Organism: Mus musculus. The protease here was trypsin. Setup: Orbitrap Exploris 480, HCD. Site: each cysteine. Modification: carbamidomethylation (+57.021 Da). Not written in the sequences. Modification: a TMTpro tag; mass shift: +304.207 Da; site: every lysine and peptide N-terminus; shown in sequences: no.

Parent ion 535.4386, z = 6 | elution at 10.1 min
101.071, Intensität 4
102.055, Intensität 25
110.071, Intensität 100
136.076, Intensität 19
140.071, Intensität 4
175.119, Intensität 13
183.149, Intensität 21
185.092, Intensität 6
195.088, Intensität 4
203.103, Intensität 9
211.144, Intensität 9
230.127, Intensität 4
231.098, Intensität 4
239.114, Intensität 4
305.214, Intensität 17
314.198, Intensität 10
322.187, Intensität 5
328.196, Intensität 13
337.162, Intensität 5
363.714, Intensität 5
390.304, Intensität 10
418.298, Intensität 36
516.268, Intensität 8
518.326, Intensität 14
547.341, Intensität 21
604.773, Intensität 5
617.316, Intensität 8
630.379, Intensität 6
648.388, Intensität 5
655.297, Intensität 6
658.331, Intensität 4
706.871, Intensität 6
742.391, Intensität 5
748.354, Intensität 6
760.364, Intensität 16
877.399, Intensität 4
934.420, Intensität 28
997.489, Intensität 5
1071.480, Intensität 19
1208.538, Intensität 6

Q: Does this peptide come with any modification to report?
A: No, none.

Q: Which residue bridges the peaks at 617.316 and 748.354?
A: The observed gap, 131.038, agrees with the residue mass of methionine (M), 131.040.

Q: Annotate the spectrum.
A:
y1 +R: 175.12
y2 +F: 322.19
y3^2 +H: 230.13
y4 +G: 516.27
y5 +T: 617.32
y6 +M: 748.35
y7 +E: 877.40
y8 +G: 934.42
y9 +H: 1071.48
y10 +H: 1208.54
y10^2: 604.77
y11^2 +T: 655.30
y13^2 +PL: 760.36
y17^2: 997.49
b1 +L: 418.30
b2 +E: 547.34
b3 +T: 648.39
b3-18: 630.38
a1: 390.30
int. PI-28: 183.15
int. TT-18: 185.09
int. HG: 195.09
int. TT: 203.10
int. PI: 211.14
int. ET: 231.10
int. TH: 239.11
int. AQH: 337.16
imm. Q: 101.07
imm. E: 102.06
imm. H: 110.07
imm. Y: 136.08
whole tag: 305.21

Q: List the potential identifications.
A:
1. LETTEAQHPIYTPLTHHGEMTGHFR, almost certain, 99%

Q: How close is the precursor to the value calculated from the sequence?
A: -0.4 ppm, based on a calculated m/z of 535.4388.

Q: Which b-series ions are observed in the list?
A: b1, b2 and b3.

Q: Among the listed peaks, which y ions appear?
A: y1, y2, y3, y4, y5, y6, y7, y8, y9, y10, y11, y13 and y17.

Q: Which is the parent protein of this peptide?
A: Phosphatidylinositol 3,4,5-trisphosphate 5-phosphatase 1 (Inpp5d, Q9ES52), residues 827 to 851.